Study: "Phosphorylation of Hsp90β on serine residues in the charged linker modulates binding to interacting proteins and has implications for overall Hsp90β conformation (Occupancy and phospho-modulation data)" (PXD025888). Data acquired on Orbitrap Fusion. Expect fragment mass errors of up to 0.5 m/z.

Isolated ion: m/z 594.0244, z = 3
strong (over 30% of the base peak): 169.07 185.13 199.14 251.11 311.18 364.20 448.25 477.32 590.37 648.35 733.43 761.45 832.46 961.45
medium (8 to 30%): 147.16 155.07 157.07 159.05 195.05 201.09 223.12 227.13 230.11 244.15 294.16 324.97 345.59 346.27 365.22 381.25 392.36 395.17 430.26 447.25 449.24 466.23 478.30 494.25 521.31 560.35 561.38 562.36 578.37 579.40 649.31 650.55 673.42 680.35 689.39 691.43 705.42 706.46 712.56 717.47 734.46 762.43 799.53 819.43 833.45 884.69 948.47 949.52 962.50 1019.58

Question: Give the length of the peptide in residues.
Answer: 16 residues long.

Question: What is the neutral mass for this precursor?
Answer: 1779.051 Da, calculated as (m/z − 1.00728) × 3.

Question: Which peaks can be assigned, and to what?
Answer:
155.07	y1 +K[Label:13C(6)15N(2)]
311.18	y3 +GV
448.25	y4 +H
561.38	y5 +I
648.35	y6 +S
761.45	y7 +L
381.25	y7^2
832.46	y8 +A
961.45	y9 +E
227.13	b2 +IL
364.20	b3 +H
477.32	b4 +L
590.37	b5 +L
691.43	b6 +T
819.43	b7 +Q
948.47	b8 +E
1019.58	b9 +A
294.16	y3-NH3
430.26	y4-H2O
673.42	b6-H2O
199.14	a2
346.27	b6^2 or b3-H2O
365.22	b3 isotope
449.24	y4 isotope
478.30	b4 isotope
649.31	y6 isotope
762.43	y7 isotope
833.45	y8 isotope
949.52	b8 isotope
962.50	y9 isotope

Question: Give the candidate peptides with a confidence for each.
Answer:
1. ILHLLTQEALSIHGVK[Label:13C(6)15N(2)] (high, 99%)

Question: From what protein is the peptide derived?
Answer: Delta-1-pyrroline-5-carboxylate synthase (ALDH18A1, P54886), residues 515 to 530.